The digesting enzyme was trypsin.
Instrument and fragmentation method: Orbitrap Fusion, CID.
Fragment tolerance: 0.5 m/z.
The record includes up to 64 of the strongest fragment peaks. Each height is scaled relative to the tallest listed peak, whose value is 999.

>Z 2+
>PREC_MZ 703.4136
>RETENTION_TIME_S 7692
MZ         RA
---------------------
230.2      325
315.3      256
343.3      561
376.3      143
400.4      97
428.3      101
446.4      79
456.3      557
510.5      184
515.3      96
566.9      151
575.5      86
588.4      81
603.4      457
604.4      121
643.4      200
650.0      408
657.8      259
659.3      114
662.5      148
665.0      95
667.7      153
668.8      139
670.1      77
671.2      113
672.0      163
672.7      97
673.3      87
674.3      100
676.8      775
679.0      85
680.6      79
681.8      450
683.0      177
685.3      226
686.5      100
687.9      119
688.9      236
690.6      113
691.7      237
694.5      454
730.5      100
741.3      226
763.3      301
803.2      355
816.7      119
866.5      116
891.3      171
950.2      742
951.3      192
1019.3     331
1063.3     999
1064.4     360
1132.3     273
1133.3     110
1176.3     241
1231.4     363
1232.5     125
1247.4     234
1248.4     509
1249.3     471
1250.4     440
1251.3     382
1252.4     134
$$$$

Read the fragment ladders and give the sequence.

From precursor m/z 703.4136 and charge 2+, the neutral mass comes to 1404.813 Da.

y-ion ladder, read starting at the C-terminus, from H2O plus a proton (19.018):
y(n) 515.3: +496.3 = an unread stretch
y(n) 643.4: +128.1 = Q
y(n) 803.2: +159.8 = C(+57.02)
y(n) 950.2: +147.0 = F
y(n) 1063.3: +113.1 = L/I
MH+ exceeds the last y ion by 342.5, corresponding to L/I with the terminal +229.16

Starting from a proton (1.007), the b series reads from the N-terminus:
b1 343.3: +342.3 = L/I with the terminal +229.16
b2 456.3: +113.0 = L/I
b3 603.4: +147.1 = F
b4 763.3: +159.9 = C(+57.02)
b5 891.3: +128.0 = Q
b6 1019.3: +128.0 = Q
b7 1132.3: +113.0 = L/I
b8 1231.4: +99.1 = V
The whole peptide (MH+ - H2O) lies 156.4 above the last b ion, matching R

Spectrum assigned to [TMT6plex]-LLFC[Carbamidomethyl]QQLVR (calc. 1404.811 Da). The mass differences alone cannot distinguish L from I.

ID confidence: secure
Ions assigned: 1063.3 is y8; 950.2 is y7; 343.3 is b1; 456.3 is b2; 603.4 is b3; 694.5 is precursor-H2O++; 1231.4 is b8; 1064.4 is y8 isotope; 803.2 is y6; 1019.3 is b6; 763.3 is b4; 1132.3 is b7; 643.4 is y5; 951.3 is y7 isotope; 891.3 is b5; 1232.5 is b8 isotope; 604.4 is b3 isotope; 1133.3 is b7 isotope; 428.3 is a2; 515.3 is y4